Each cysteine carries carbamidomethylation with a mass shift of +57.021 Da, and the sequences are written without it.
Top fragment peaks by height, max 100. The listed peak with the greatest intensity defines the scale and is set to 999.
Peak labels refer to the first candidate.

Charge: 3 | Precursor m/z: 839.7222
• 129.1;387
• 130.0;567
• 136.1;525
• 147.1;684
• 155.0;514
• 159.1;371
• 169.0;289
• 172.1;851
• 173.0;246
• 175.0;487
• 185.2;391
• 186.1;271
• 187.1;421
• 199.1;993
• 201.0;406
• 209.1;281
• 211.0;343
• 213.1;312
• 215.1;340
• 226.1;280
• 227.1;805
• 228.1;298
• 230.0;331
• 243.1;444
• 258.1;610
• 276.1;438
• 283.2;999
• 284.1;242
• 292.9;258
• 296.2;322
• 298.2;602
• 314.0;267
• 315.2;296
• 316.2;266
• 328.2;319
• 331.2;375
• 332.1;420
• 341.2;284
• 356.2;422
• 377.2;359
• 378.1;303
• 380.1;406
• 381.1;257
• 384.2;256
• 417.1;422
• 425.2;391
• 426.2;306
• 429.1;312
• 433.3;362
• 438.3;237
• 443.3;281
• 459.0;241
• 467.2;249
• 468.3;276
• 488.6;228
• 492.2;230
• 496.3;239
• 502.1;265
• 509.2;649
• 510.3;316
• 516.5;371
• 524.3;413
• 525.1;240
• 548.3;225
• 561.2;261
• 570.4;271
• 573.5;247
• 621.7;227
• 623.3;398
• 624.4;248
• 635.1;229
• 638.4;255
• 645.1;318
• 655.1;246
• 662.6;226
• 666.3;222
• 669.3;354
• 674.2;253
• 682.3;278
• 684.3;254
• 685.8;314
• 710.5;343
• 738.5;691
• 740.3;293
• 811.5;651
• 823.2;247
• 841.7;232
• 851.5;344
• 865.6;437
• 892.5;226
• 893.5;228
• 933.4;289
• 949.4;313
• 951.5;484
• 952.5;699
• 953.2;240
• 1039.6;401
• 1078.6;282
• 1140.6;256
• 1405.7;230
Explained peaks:
y1 +K	147.1
y2 +E	276.1
y3 +T	377.2
y4 +F	524.3
y5 +V	623.3
y6 +D	738.5
y7 +L	851.5
y8 +T	952.5
y9 +S	1039.6
y10 +T	1140.6
b2 +EP	227.1
b5 +PGQ	509.2
b9	951.5
b14++	740.3
y1-H2O	129.1
b2-H2O	209.1
b5-NH3	492.2
b9-H2O	933.4
a2	199.1
a3	296.2
Leading candidate: EPPGQPEESPEAETSTLDVFTEK, confident, 99%
Formula: C108H165N25O44; Theoretical neutral mass: 2516.1442 Da; Mass error: +0.2 ppm; Backbone bonds with an ion: 13 of 22; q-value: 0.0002; Neutral mass: 2516.145 Da

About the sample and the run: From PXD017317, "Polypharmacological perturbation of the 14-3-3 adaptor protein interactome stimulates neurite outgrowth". Sampled organism(s): Rattus norvegicus. Experimental condition: material: cortical neuron lysate; time: 7 days in vitro; extract: GST-14-3-3 epsilon pull-down. Enzymatic digestion was performed using trypsin. Instrument for these spectra: Orbitrap Fusion. Fragment masses are of low resolution, good to about 0.5 m/z.